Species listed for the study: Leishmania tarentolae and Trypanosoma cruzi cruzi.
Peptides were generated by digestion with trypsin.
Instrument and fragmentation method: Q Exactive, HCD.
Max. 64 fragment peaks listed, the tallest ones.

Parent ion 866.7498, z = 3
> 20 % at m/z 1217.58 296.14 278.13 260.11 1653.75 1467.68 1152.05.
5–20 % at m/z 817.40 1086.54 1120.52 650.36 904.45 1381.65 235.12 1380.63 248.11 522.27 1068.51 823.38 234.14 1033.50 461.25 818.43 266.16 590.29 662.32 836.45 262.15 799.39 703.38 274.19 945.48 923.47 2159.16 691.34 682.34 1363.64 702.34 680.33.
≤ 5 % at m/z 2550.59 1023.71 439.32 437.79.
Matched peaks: 235.12 = internal HP, 262.15 = y2, 266.16 = internal HK, 278.13 = b3-H2O, 296.14 = b3, 461.25 = y4, 522.27 = internal PTSVH, 590.29 = y5, 650.36 = internal PTSVHK, 662.32 = b7-H2O, 680.33 = b7, 682.34 = b12-H2O++, 691.34 = b12++, 703.38 = y6, 799.39 = b8-H2O, 817.40 = b8, 904.45 = y8, 945.48 = b9, 1033.50 = y9, 1120.52 = y10, 1152.05 = y20++, 1217.58 = y11, 1363.64 = b12-H2O, 1380.63 = y12, 1381.65 = b12, 1467.68 = y13, 1653.75 = y14
Plausible peptides:
#1 ASHPTSVHKWSYPSESNLEQASR (confidence 0.99)
Mods: none | Elemental formula: C112H168N34O38 | Calculated monoisotopic mass: 2597.2259 Da | Error: +0.7 ppm | Share of listed intensity explained: 77% | Cleavages seen: 14 of 22 | Protein: Uncharacterized protein (LtaPh_1912651, A0A640KEC3) | Protein positions: 808-830 | Order not shown by the fragments: A1-H3, P4-V7, S16-N17, Q20-A21, S22-R23